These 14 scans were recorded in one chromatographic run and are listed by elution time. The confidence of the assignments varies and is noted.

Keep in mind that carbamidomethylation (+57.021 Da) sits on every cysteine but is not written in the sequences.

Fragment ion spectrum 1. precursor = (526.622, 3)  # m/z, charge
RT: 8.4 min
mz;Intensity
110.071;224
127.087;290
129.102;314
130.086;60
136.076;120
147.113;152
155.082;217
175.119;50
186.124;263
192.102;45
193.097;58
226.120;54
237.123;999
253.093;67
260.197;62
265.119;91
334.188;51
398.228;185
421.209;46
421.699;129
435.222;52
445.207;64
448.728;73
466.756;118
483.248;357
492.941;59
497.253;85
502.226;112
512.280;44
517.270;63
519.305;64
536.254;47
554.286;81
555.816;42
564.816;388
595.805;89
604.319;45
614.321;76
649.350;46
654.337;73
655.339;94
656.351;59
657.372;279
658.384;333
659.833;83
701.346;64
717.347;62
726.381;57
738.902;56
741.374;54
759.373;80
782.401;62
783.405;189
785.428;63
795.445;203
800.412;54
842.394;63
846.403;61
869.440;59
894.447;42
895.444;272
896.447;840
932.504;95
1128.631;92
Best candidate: not identified

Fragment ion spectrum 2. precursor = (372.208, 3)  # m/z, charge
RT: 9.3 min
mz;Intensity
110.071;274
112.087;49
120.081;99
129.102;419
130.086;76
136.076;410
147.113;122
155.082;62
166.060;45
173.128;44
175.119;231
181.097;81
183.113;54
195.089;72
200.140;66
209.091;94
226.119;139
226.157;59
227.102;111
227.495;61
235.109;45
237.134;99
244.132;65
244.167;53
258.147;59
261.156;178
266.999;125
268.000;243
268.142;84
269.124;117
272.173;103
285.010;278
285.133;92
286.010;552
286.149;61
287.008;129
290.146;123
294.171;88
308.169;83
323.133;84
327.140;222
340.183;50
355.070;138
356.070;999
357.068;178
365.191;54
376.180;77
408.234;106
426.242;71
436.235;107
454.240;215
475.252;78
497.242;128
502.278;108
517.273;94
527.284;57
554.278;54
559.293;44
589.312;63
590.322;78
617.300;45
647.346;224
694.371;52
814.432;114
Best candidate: TAKPEIVDNK
Certainty: 90%
Runners-up: none
Modified residues: none | Calculated monoisotopic mass: 1113.6030 Da | Bond coverage: 6 of 9 | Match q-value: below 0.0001
Fragment matches:
129.102  y1-H2O
261.156  y2
147.113  y1
814.432  y7
475.252  y4
376.180  y3
130.086  y1-NH3
244.132  y2-NH3
155.082  b2-H2O
527.284  b5

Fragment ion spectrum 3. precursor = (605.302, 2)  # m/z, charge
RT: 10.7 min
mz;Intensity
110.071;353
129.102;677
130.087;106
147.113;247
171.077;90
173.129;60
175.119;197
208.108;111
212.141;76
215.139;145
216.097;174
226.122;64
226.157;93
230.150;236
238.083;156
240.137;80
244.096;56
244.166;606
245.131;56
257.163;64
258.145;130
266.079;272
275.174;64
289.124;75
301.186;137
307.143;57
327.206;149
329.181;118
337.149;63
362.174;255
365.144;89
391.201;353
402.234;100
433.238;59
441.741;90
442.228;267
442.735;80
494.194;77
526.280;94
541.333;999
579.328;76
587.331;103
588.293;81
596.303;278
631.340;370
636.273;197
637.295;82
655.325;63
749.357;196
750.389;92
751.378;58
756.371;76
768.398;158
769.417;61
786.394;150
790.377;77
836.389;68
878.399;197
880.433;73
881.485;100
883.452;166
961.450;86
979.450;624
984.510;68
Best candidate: TKTEISEMNR isolated at M+1
Certainty: 90%
Runners-up: none
Modified residues: none | Calculated monoisotopic mass: 1207.5867 Da | Bond coverage: 5 of 9
Fragment matches:
979.450  y8
442.228  b4-H2O
230.150  b2
636.273  y5
878.399  y7
175.119  y1
749.357  y6
961.450  y8-H2O
212.141  b2-H2O

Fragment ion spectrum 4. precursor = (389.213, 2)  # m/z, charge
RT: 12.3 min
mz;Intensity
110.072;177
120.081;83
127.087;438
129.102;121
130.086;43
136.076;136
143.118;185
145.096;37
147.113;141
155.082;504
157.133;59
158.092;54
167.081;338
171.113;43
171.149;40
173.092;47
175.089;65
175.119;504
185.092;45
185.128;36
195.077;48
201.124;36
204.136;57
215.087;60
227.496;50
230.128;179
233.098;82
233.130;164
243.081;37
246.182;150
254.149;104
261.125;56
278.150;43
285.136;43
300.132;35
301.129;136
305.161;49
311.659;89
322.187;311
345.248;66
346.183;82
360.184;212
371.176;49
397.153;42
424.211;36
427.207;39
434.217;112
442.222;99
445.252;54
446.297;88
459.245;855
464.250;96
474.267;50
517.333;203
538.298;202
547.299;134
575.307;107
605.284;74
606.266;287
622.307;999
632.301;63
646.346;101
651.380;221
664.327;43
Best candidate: EMATVVK
Certainty: 90%
Runners-up: none
Modified residues: none | Calculated monoisotopic mass: 776.4102 Da | Bond coverage: 5 of 6 | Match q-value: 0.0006
Fragment matches:
517.333  y5
246.182  y2
147.113  y1
129.102  y1-H2O
446.297  y4
233.098  a2
345.248  y3
130.086  y1-NH3
243.081  b2-H2O

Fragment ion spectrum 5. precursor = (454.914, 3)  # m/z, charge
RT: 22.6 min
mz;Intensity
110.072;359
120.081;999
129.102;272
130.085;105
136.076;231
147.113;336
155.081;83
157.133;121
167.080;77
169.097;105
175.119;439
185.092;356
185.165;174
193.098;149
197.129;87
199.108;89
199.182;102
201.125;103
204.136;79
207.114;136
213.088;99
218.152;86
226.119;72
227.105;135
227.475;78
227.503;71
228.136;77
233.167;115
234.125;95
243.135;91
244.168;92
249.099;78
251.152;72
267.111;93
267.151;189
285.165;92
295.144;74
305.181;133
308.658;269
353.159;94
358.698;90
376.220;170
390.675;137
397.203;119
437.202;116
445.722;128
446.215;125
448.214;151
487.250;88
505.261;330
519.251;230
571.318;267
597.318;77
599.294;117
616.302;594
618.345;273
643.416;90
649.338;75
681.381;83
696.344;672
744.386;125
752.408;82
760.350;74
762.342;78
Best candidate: no confident match

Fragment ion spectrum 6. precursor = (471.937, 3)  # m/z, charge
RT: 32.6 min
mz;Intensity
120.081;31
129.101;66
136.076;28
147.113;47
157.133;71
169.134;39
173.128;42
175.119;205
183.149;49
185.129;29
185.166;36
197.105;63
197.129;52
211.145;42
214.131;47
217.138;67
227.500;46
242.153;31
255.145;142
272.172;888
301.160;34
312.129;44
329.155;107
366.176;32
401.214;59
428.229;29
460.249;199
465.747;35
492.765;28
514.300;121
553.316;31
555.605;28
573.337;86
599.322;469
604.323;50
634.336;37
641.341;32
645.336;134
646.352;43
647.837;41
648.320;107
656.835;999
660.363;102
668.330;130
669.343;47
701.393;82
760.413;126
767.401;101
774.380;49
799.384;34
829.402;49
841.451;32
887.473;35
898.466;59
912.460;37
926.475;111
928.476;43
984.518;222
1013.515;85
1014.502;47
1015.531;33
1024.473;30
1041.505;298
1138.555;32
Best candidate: unidentified

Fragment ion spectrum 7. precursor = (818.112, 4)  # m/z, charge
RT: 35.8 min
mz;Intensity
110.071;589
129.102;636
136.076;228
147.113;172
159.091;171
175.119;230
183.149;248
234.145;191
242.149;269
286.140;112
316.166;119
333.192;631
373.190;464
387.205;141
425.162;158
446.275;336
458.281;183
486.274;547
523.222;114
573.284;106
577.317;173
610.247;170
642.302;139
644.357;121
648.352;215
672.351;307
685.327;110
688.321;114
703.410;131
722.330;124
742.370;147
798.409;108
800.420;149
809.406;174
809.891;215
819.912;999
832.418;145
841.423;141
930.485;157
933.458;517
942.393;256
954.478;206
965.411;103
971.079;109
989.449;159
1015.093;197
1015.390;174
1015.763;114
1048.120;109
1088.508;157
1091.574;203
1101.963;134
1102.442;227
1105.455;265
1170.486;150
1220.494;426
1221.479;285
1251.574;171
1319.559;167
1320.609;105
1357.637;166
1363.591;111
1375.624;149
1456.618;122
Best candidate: KVMWNTAVHSEFMHDHVDYGFQSCESK
Certainty: 99%
Runners-up: none
Modified residues: only the fixed ones | Calculated monoisotopic mass: 3268.4165 Da | Bond coverage: 13 of 26 | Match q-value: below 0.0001
Fragment matches:
129.102  y1-H2O
110.071  imm(H)
1220.494  y10
1105.455  y9
942.393  y8
136.076  imm(Y)
234.145  y2
147.113  y1
159.091  imm(W)
610.247  y5
1319.559  y11
930.485  b8
1170.486  y19^2
742.370  b6-H2O
642.302  b11^2
1101.963  y18^2
722.330  b18^3
1456.618  y12
523.222  y4
971.079  y24^3

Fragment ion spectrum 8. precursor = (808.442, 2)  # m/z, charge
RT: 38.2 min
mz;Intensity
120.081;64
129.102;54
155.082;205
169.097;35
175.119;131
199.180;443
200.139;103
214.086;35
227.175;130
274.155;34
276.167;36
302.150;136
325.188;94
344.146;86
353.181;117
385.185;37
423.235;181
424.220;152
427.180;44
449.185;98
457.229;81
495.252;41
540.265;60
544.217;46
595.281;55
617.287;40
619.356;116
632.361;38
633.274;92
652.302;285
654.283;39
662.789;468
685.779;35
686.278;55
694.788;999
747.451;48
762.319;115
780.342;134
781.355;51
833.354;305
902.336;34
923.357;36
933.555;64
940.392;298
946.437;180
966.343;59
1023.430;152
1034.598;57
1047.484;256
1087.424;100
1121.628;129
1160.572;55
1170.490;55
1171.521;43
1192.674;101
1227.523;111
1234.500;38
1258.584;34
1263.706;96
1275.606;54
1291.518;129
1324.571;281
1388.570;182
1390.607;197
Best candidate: (pyro)-QAAVAASTSVKPIFSR
Certainty: 99%
Runners-up: none
Modified residues: cyclisation to pyroglutamate on the N-terminus | Calculated monoisotopic mass: 1614.8730 Da | Bond coverage: 8 of 15 | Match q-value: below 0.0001
Fragment matches:
155.082  a2
424.220  b5
175.119  y1
1121.628  y10
353.181  b4
619.356  y5
1192.674  y11
1263.706  y12
325.188  a4
933.555  y8
120.081  imm(F)
1034.598  y9
747.451  y6
495.252  b6
632.361  y12^2
Another precursor seems to contribute: IIPGFM(ox)CQGGDFTR, charge 2, m/z 807.87; its peaks: b2 227.175, y2 276.167, y3 423.235, y5 595.281, y6 652.302, y8 940.392, y9 1087.424, y10 1234.500, y11 1291.518, y12 1388.570

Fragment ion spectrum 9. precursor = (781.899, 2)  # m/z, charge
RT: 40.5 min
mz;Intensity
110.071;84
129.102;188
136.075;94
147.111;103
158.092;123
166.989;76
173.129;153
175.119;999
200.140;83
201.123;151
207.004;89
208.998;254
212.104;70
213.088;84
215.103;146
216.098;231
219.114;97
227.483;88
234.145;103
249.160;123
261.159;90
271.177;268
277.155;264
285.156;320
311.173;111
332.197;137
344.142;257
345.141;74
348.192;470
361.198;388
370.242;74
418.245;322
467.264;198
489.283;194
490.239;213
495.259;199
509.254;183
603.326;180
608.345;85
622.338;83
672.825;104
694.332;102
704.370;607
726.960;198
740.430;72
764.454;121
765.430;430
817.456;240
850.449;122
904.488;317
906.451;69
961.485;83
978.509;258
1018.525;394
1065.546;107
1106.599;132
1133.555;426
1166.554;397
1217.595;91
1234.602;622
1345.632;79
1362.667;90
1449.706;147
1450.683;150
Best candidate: ISQTDNSITLEWR
Certainty: 99%
Runners-up: none
Modified residues: none | Calculated monoisotopic mass: 1561.7736 Da | Bond coverage: 12 of 12 | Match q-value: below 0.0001
Fragment matches:
175.119  y1
1234.602  y10
704.370  y5
1133.555  y9
1018.525  y8
361.198  y2
904.488  y7
817.456  y6
216.098  SQ internal
490.239  y3
603.326  y4
173.129  a2
201.123  b2
1449.706  y12
158.092  y1-NH3
311.173  b3-H2O
672.825  y11-H2O^2
1217.595  y10-NH3
1362.667  y11
1345.632  y11-NH3
345.141  QTD internal

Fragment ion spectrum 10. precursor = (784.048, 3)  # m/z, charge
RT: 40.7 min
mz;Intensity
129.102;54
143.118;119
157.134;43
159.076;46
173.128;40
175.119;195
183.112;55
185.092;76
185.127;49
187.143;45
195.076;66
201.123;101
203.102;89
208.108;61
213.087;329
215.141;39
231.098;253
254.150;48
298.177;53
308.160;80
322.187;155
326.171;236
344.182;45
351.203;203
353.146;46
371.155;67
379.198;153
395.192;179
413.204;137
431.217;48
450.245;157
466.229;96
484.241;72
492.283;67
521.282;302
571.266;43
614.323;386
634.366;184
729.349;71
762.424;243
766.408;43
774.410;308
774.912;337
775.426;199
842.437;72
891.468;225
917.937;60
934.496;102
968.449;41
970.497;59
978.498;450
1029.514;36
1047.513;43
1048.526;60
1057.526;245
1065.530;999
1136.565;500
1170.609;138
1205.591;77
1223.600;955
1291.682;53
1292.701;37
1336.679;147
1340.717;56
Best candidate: no reliable match

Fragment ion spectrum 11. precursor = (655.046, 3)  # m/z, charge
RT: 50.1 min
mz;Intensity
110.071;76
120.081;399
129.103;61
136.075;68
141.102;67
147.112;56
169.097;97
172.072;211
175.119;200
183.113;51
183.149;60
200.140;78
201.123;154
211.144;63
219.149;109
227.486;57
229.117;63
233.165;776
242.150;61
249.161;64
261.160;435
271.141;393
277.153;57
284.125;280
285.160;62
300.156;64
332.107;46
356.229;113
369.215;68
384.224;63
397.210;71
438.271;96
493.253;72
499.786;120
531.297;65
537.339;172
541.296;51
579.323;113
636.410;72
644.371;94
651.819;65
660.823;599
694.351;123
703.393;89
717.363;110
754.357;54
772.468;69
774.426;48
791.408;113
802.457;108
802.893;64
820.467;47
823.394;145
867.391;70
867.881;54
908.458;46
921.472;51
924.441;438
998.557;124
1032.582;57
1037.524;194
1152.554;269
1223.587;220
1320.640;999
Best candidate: unassigned
Part of the spectrum fits: LFVGNLPADITEDEFKR, charge 3, m/z 655.34; its peaks: y1 175.119, b2 261.160, b5 531.297, y4 579.323, y5 694.351, y6 823.394, y7 924.441, y8 1037.524, y9 1152.554, y10 1223.587, y11 1320.640

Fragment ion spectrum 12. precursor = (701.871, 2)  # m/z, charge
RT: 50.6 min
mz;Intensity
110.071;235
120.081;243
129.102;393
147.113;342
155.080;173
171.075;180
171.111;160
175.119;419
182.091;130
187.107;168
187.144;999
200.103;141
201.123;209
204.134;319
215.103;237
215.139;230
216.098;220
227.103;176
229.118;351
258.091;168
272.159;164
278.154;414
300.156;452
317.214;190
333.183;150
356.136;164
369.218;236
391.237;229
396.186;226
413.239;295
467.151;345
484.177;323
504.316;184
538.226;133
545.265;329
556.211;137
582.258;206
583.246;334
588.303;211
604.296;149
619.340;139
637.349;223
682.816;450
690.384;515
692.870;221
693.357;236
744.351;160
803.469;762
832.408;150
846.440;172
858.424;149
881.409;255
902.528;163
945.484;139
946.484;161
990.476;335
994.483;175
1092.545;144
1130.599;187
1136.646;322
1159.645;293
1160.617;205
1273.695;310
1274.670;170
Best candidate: QSGNNVIADIIMK
Certainty: 99%
Runners-up: none
Modified residues: none | Calculated monoisotopic mass: 1401.7286 Da | Bond coverage: 10 of 12 | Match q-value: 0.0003
Fragment matches:
803.469  y7
690.384  y6
300.156  IAD internal
278.154  y2
129.102  y1-H2O
147.113  y1
583.246  b6-NH3
484.177  b5-NH3
413.239  IADI internal
881.409  b9-H2O
693.357  precursor-NH3^2
391.237  y3
692.870  precursor-H2O^2
216.098  b2
582.258  b6-H2O
504.316  y4
994.483  b10-H2O
1274.670  y12
902.528  y8
619.340  y5

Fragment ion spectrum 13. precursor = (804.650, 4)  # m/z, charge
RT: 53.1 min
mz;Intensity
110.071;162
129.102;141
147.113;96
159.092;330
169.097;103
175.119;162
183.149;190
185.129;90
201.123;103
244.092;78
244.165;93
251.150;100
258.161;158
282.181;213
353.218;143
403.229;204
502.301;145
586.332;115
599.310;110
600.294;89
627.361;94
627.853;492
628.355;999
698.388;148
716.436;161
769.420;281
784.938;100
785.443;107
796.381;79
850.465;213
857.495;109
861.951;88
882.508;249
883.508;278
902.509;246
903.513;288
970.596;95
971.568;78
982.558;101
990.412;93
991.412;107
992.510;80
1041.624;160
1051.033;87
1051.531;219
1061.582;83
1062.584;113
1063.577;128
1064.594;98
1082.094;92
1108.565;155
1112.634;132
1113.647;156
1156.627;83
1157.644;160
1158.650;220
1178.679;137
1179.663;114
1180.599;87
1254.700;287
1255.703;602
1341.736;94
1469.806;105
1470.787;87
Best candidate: unidentified

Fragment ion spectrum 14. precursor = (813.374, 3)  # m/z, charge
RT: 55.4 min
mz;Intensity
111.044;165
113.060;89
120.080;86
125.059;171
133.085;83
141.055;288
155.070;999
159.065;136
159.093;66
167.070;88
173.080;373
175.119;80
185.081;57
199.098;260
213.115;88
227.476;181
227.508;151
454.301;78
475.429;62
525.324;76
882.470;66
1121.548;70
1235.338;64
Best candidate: unassigned

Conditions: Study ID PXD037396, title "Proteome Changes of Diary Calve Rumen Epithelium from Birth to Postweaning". The biological source of the sample is Bos taurus. Sample conditions: strain: Holstein; material: rumen epithelium. Protein digestion was performed with trypsin. Spectra from Q Exactive HF, fragmentation method HCD.